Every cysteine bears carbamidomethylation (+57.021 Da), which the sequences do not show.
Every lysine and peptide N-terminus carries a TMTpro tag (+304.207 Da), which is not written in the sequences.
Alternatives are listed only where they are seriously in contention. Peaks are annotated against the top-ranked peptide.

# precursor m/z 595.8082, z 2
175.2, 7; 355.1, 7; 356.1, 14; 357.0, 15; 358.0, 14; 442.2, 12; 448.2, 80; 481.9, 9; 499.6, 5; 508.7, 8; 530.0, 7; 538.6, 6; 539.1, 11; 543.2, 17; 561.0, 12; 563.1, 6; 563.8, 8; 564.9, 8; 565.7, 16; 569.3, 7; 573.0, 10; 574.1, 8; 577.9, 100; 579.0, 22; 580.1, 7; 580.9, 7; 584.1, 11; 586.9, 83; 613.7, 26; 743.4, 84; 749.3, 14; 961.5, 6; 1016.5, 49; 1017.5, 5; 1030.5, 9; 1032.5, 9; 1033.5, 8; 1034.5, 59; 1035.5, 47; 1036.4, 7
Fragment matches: 175.2 (y1) | 448.2 (y4) | 563.1 (y5) | 749.3 (y7) | 442.2 (b1) | 743.4 (b4) | 1016.5 (b7) | 508.7 (b7 2+) | 586.9 (precursor-H2O 2+) | 1017.5 (b7 isotope)
Peptide matches:
- HSVDASDR: 0.99
Monoisotopic mass: 1189.6012 Da | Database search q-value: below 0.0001 | Protein: TolB protein (KY5_0227c, A0A291Q171) | Neutral mass: 1189.602 Da

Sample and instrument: In terms of species, the sample is from Streptomyces formicae. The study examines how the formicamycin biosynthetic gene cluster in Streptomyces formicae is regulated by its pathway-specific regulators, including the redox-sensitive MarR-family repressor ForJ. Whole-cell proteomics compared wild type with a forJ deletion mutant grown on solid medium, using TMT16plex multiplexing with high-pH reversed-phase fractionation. Sample conditions: material: whole-cell biomass; medium: SFM agar; time: 5 days growth. Proteins were proteolysed with trypsin. Spectra were recorded on Orbitrap Eclipse using CID fragmentation. Fragment m/z values are accurate only to about 0.5.